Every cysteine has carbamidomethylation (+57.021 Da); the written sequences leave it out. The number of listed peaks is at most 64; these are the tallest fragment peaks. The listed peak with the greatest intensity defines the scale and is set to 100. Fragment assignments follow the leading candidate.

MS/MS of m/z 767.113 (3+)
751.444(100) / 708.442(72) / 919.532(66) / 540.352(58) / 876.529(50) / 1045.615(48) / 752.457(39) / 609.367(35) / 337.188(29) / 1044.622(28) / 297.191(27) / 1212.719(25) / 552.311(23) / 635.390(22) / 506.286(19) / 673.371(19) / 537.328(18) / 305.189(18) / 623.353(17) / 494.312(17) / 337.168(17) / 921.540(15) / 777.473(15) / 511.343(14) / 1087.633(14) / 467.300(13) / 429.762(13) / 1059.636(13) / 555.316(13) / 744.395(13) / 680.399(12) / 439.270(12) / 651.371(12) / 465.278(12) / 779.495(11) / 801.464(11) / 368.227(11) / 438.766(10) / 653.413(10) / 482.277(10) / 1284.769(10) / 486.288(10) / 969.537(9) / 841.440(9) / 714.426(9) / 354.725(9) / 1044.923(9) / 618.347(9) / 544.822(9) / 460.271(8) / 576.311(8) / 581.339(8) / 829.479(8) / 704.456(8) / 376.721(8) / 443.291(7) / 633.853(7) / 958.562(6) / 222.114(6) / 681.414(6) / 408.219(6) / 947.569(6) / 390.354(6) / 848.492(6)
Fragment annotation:
int. PAK	297.191
b7^2	305.189
int. APAP	337.188
y7^2	354.725
int. APAK	368.227
y9^2	438.766
y9^2 iso1	439.270
y4	443.291
b11^2	460.271
int. PAPAK	465.278
b5	467.300
y5	540.352
b7	609.367
y14-NH3^2	633.853
b8	680.399
y7	708.442
b9	751.444
b10	848.492
y9	876.529
b11	919.532
y10	947.569
y11	1044.622
a13	1059.636
b13	1087.633
y13	1212.719
ID: KPVAAAAAAPAPAPAPAPAPAPAKPK
Estimated probability: 0.99
Elemental formula: C107H175N29O27; Calculated monoisotopic mass: 2298.3212 Da; Explained intensity: 55%; Bonds covered: 13 of 25; Protein: Myosin light chain 1/3, skeletal muscle isoform (MYL1, P05976); Location: 9-34; Precursor neutral mass: 2298.317 Da; Order not fixed by the main ion series: K1-A5, P12-A13, P14-A15, P18-A19, P20-A21, A23-K26

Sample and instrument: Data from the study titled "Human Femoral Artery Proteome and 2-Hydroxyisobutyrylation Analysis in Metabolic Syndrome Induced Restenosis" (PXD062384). The sample was sourced from Homo sapiens. The digesting enzyme was trypsin. What were the spectra measured on? timsTOF Pro. The software merged each recognised isotope cluster into one peak at charge 1.